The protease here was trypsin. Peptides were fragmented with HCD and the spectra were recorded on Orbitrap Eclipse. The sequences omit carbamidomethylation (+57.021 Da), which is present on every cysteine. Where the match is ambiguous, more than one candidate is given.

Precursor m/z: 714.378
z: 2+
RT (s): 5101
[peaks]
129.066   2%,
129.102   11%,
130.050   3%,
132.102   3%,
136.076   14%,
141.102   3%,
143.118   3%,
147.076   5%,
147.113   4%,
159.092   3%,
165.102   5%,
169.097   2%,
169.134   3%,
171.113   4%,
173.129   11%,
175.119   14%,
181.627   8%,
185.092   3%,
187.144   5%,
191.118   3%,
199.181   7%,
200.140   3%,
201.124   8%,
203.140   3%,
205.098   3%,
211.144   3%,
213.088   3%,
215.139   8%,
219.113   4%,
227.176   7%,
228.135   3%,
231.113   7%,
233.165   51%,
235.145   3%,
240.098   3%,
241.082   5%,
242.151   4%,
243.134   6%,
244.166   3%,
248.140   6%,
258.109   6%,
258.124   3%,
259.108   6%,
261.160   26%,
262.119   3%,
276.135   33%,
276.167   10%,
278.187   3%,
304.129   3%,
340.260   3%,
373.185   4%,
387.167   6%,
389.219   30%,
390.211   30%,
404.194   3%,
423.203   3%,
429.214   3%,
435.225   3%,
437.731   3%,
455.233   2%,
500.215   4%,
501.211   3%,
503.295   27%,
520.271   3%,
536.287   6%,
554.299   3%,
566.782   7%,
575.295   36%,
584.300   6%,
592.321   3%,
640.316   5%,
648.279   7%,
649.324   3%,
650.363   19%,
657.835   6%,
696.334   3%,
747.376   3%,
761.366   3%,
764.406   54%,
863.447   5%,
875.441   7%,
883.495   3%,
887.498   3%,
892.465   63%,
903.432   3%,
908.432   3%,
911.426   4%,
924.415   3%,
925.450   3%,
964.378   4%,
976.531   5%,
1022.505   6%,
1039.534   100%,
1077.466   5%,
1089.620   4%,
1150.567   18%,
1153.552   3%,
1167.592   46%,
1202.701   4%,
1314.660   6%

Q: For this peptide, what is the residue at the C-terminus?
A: R (arginine).

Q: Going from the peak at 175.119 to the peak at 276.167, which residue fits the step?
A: The separation is 101.048, consistent with threonine (T) at residue mass 101.048.

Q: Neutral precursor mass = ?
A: Applying (m/z − 1.00728) × 2 yields 1426.741 Da.

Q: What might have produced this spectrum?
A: IFQFQNFINTR, near certain

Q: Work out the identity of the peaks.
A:
m/z 175.119: y1
m/z 276.167: y2
m/z 390.211: y3
m/z 503.295: y4
m/z 650.363: y5
m/z 764.406: y6
m/z 892.465: y7
m/z 1039.534: y8
m/z 520.271: y8++
m/z 1167.592: y9
m/z 584.300: y9++
m/z 1314.660: y10
m/z 657.835: y10++
m/z 261.160: b2
m/z 389.219: b3
m/z 536.287: b4
m/z 925.450: b7
m/z 373.185: y3-NH3
m/z 747.376: y6-NH3
m/z 875.441: y7-NH3
m/z 437.731: y7-H2O++
m/z 1022.505: y8-NH3
m/z 1150.567: y9-NH3
m/z 575.295: y9-H2O++
m/z 649.324: y10-NH3++
m/z 761.366: b6-NH3
m/z 908.432: b7-NH3
m/z 233.165: a2
m/z 200.140: int. IN-CO
m/z 228.135: int. IN
m/z 248.140: int. FQ-CO
m/z 262.119: int. NF
m/z 276.135: int. FQ
m/z 404.194: int. QFQ
m/z 423.203: int. FQF

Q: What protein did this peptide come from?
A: Pre-rRNA-processing protein TSR1 homolog (Tsr1, A0A9J7GF57), residues 607 to 617; the same sequence is also encoded elsewhere (other genes: 2).

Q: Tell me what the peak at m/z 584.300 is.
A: The peak at m/z 584.300 belongs to y9++, i.e. the last 9 residues (QFQNFINTR), charge 2+.